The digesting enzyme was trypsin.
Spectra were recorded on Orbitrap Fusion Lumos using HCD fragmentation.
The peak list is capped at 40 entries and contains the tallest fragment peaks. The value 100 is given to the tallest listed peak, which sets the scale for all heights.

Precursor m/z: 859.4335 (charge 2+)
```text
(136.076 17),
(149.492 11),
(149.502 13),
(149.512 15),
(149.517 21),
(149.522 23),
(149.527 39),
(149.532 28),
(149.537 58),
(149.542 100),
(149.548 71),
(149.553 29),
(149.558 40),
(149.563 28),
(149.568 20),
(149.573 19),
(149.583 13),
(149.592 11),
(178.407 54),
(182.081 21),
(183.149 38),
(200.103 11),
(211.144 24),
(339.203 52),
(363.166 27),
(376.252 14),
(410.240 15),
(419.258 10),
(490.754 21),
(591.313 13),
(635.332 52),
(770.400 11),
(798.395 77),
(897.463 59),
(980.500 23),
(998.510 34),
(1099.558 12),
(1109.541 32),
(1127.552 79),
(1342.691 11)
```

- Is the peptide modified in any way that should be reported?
  Yes: a TMTpro tag on the N-terminus.

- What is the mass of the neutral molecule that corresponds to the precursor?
  1716.852 Da, where the mass equals 2 times (m/z − 1.00728).

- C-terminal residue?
  The residue is tyrosine (Y).

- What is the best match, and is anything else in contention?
  (+304.21)-NSEYVTEPIQAY
Est. probability: 99%

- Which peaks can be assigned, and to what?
  1127.552 (b7); 798.395 (b4); 897.463 (b5); 339.203 (internal PIQ); 635.332 (b3); 998.510 (b6); 1109.541 (b7-H2O); 363.166 (y3-H2O); 980.500 (b6-H2O); 182.081 (y1); 136.076 (Y immonium); 410.240 (internal PIQA); 591.313 (y5); 1099.558 (a7); 770.400 (a4); 419.258 (b1)

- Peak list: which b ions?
  b1, b3, b4, b5, b6 and b7.

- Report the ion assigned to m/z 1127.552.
  m/z 1127.552 is b7: the first 7 residues (NSEYVTE), charge 1+.